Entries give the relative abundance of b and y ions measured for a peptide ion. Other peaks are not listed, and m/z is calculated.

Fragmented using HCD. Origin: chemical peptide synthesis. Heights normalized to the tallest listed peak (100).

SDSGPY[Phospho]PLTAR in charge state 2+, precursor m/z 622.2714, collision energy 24
    175.119=2 (y1)
    203.066=5 (b2)
    246.156=3 (y2)
    290.098=3 (b3)
    347.120=3 (b4)
    347.204=4 (y3)
    449.215=100 (y7^2)
    477.726=60 (y8^2)
    521.242=55 (y9^2)
    557.341=19 (y5)
    578.755=3 (y10^2)
    687.202=4 (b6)
    800.370=3 (y6)
    897.423=20 (y7)
    954.444=9 (y8)
    1041.476=4 (y9)

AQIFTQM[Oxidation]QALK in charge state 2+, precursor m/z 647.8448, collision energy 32
    147.113=8 (y1)
    200.103=100 (b2)
    260.197=4 (y2)
    313.187=19 (b3)
    331.234=4 (y3)
    418.221=2 (y7^2)
    459.293=4 (y4)
    491.755=3 (y8^2)
    548.297=1 (y9^2)
    561.303=1 (b5)
    606.328=8 (y5)
    734.387=8 (y6)
    835.434=29 (y7)
    982.503=40 (y8)
    1095.587=24 (y9)

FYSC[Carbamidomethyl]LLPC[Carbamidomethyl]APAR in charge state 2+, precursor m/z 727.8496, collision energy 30
    175.119=2 (y1)
    311.139=9 (b2)
    336.168=2 (y6^2)
    343.209=5 (y3)
    398.171=4 (b3)
    414.246=2 (y4)
    558.202=1 (b4)
    574.277=2 (y5)
    671.329=100 (y6)
    784.413=25 (y7)
    897.497=14 (y8)
    1057.528=10 (y9)
    1144.560=27 (y10)

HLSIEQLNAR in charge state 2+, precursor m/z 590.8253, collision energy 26
    175.119=2 (y1)
    246.156=1 (y2)
    251.150=93 (b2)
    338.182=7 (b3)
    360.199=2 (y3)
    451.266=3 (b4)
    473.283=2 (y4)
    522.296=2 (y9^2)
    580.309=4 (b5)
    601.342=8 (y5)
    708.367=2 (b6)
    730.384=11 (y6)
    821.452=1 (b7)
    843.468=10 (y7)
    930.500=100 (y8)
    1043.584=20 (y9)

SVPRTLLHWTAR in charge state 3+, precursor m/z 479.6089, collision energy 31
    175.119=6 (y1)
    187.108=8 (b2)
    246.156=2 (y2)
    335.675=21 (y5^2)
    347.204=18 (y3)
    392.217=2 (y6^2)
    452.772=8 (b8^2)
    533.283=51 (y4)
    541.309=3 (b5)
    545.811=2 (b9^2)
    577.333=1 (y9^2)
    596.335=2 (b10^2)
    625.859=100 (y10^2)
    654.393=8 (b6)
    670.342=16 (y5)
    675.394=1 (y11^2)
    767.477=32 (b7)
    783.426=2 (y6)
    904.536=5 (b8)
    997.558=1 (y8)